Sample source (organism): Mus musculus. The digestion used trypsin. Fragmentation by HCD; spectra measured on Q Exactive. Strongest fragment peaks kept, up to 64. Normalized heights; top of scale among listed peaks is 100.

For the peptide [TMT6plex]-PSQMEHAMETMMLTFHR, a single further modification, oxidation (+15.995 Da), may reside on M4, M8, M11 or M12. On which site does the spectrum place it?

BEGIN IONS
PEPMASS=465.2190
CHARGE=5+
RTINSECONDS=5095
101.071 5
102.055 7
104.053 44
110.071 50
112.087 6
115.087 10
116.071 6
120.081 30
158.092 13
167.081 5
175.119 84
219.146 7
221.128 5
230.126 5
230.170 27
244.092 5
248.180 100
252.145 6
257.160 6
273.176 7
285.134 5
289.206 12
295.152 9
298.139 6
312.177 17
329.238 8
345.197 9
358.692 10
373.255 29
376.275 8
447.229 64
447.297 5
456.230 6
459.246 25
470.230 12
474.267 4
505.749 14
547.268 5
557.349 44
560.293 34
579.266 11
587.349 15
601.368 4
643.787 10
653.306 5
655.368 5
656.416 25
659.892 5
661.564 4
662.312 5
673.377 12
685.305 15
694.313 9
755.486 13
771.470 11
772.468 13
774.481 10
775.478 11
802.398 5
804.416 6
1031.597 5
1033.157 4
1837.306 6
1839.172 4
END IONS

M8 is the site: [TMT6plex]-PSQMEHAM[Oxidation]ETMMLTFHR. There is a fit between b8(2+) at 579.266, b9(2+) at 643.787 and b10(2+) at 694.313 and M8, and none between b8(2+) at 579.266, b9(2+) at 643.787 and b10(2+) at 694.313 and M11. Supporting ion data: b6(2+) at 470.230, b7(2+) at 505.749 and b5 at 802.398. Fit: M8, not M4. Evidence: b8(2+) at 579.266, b9(2+) at 643.787 and b10(2+) at 694.313. Fits M8. Does not fit M12.

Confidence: confident, 99%
Fragment matches: [(175.119, "y1"), (110.071, "immonium H"), (104.053, "immonium M"), (560.293, "y4"), (120.081, "immonium F"), (230.170, "intact tag"), (459.246, "y3"), (312.177, "y2"), (685.305, "b10-H2O(2+)"), (505.749, "b7(2+)"), (158.092, "y1-NH3"), (470.230, "b6(2+)"), (673.377, "y5"), (579.266, "b8(2+)"), (643.787, "b9(2+)"), (295.152, "y2-NH3"), (694.313, "b10(2+)"), (102.055, "immonium E"), (804.416, "y6"), (112.087, "immonium R-NH3"), (101.071, "immonium Q"), (655.368, "y5-H2O"), (802.398, "b5"), (230.126, "y3(2+)"), (285.134, "int. FH")]